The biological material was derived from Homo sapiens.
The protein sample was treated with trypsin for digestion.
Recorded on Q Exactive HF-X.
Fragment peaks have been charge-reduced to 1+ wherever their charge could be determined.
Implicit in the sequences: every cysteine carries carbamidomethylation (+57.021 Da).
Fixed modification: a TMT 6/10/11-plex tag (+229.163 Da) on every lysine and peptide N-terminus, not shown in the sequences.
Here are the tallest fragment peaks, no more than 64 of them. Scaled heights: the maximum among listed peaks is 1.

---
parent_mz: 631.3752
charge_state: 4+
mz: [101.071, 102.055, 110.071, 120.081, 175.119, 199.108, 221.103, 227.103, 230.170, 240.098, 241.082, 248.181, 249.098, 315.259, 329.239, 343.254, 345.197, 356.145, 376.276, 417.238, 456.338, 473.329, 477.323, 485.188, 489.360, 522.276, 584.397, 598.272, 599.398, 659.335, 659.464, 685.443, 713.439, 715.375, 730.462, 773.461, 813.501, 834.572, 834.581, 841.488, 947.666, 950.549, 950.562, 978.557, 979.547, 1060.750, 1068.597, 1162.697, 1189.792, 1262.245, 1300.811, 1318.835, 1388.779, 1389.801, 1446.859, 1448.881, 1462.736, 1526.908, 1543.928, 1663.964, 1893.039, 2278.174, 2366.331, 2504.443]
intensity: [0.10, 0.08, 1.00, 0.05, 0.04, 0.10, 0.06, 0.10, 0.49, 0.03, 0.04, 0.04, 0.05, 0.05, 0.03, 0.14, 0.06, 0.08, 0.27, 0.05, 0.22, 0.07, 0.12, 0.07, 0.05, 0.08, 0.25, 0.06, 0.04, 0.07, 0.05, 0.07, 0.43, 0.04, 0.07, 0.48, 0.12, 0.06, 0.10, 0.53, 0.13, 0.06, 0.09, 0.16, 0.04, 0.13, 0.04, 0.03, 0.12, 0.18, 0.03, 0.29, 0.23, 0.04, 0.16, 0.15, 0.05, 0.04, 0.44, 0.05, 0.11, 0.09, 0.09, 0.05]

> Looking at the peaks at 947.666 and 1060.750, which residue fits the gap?
It works out to 113.084, which fits leucine or isoleucine (L/I) (residue mass 113.084).

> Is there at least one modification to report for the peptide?
Negative.

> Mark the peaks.
376.276 = y1 | 477.323 = y2 | 834.581 = y3 | 947.666 = y4 | 1060.750 = y5 | 1189.792 = y6 | 1318.835 = y7 | 343.254 = b1 | 456.338 = b2 | 584.397 = b3 | 713.439 = b4 | 978.557 = b6 | 1462.736 = b10 | 1526.908 = y9-18 | 1663.964 = y10-18 | 315.259 = a1 | 685.443 = a4 | 950.562 = a6 | 199.108 = int PE-28 | 227.103 = int PE | 356.145 = int PEE | 485.188 = int PEEE | 598.272 = int PEEEL | 101.071 = imm(Q) | 102.055 = imm(E) | 110.071 = imm(H) | 230.170 = tag ion

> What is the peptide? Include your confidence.
LIQEQHPEEELIKTK
Estimated probability: 0.99

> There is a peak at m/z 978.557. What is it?
m/z 978.557 represents b6, namely the first 6 residues (LIQEQH), charge 1+.